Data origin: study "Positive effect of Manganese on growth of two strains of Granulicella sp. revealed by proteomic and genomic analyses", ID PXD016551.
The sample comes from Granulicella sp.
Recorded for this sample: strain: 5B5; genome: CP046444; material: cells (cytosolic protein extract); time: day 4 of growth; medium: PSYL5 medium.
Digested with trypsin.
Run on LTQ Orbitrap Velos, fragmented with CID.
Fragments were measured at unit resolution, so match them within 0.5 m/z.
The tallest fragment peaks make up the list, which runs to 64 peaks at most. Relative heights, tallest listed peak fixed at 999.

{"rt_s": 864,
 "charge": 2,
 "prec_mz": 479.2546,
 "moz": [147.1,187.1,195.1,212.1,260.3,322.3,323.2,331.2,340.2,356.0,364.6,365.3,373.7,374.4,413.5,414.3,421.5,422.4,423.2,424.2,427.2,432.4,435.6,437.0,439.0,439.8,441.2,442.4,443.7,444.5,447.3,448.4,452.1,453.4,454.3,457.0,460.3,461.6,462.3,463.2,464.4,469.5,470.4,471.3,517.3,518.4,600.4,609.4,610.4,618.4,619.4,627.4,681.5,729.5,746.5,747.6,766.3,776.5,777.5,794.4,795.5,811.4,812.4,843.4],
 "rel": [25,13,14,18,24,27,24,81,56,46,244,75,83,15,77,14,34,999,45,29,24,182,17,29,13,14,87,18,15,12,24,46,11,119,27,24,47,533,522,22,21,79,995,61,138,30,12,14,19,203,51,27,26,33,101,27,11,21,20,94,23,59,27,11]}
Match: NPQTGEAIK
Confidence: 99%
Lower-ranked matches: nothing close
Modified residues: none; Monoisotopic mass: 956.4927 Da; Share of listed intensity explained: 56%; Cleavages seen: 8 of 8; Precursor neutral mass: 956.495 Da; Order taken from the database: none
Annotated peaks: y1+ = 147.1, y2+ = 260.3, y3+ = 331.2, y4+ = 460.3, y5+ = 517.3, y6+ = 618.4, y7+ = 746.5, y7++ = 373.7, y8++ = 422.4, b3+ = 340.2, b4+ = 441.2, b6+ = 627.4, b8+ = 811.4, y7-NH3+ = 729.5, b3-H2O+ = 322.3, b8-NH3+ = 794.4, parent-H2O++ = 470.4, y5+ iso1 = 518.4, y6+ iso1 = 619.4, y7+ iso1 = 747.6, b8-NH3+ iso1 = 795.5, b8+ iso1 = 812.4